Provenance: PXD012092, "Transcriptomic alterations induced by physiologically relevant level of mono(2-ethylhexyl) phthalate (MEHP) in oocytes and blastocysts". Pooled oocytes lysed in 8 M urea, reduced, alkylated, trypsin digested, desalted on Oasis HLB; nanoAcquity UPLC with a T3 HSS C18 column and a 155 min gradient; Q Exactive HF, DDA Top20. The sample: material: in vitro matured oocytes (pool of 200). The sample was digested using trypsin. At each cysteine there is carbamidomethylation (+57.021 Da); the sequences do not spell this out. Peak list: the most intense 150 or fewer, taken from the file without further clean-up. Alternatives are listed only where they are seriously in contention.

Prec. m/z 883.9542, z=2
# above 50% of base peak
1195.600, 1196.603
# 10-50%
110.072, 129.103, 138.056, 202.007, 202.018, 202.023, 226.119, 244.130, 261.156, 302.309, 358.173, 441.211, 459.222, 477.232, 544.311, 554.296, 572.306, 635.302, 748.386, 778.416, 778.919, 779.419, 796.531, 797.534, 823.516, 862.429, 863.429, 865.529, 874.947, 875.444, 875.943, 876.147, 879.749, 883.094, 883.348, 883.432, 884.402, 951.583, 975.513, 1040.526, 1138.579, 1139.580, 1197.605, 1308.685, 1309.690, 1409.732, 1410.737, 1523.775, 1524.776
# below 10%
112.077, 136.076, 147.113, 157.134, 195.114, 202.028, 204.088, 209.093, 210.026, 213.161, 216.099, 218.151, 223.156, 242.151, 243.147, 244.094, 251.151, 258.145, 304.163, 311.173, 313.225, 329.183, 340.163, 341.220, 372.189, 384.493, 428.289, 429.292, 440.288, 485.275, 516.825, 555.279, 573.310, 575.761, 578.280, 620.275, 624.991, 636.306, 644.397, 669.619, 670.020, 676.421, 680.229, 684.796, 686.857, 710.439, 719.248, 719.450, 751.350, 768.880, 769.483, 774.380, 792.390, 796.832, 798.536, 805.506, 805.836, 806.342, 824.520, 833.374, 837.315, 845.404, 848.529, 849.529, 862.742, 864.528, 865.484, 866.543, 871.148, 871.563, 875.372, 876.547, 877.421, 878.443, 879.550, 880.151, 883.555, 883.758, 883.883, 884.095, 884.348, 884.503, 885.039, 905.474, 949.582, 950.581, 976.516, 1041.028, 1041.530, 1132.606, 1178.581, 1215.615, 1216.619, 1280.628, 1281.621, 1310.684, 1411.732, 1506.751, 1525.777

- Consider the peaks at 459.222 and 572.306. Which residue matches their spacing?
  The spacing comes out at 113.084. That corresponds to leucine or isoleucine (L/I), residue mass 113.084.

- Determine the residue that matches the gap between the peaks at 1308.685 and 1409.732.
  The gap amounts to 101.047; the matching residue is threonine (T) at residue mass 101.048.

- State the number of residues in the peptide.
  16 residues in total.

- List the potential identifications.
  DKNTLGYINLGTSENK (almost certain)

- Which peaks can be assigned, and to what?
  y(11) = 1195.600, y(11) M+1 = 1196.603, y(1)-H2O = 129.103, y(8) = 862.429, y(9) = 975.513, y(12) = 1308.685, y(6) = 635.302, b(2)-H2O = 226.119, b(2) = 244.130, y(13) = 1409.732, y(12) M+1 = 1309.690, y(4) = 477.232, y(10) = 1138.579, p-NH3^2 = 875.444, b(5) = 572.306, b(3) = 358.173, y(13) M+1 = 1410.737, y(2) = 261.156, y(14) = 1523.775, b(4) = 459.222, b(5)-H2O = 554.296, b(4)-H2O = 441.211, y(8) M+1 = 863.429, p-NH3^2 M+1 = 875.943, y(14) M+1 = 1524.776, y(11) M+2 = 1197.605, a(5) = 544.311, y(7) = 748.386, p-H2O^2 = 874.947, y(10) M+1 = 1139.580, b(7) = 792.390, y(9) M+1 = 976.516, y(1) = 147.113, b(8) = 905.474, b(5)-NH3 = 555.279, y(5) = 578.280, Y immonium = 136.076, internal NT = 216.099, internal INL = 341.220, b(10) = 1132.606, b(14) = 1506.751, y(14) M+2 = 1525.777, internal NTL = 329.183, y(3)-H2O = 372.189, internal EN = 244.094, b(5) M+1 = 573.310, y(8)-NH3 = 845.404, b(3)-H2O = 340.163, y(2)-H2O = 243.147, internal NTL-H2O = 311.173, y(13) M+2 = 1411.732, y(12) M+2 = 1310.684, y(6) M+1 = 636.306, b(7)-H2O = 774.380, y(11)-NH3 = 1178.581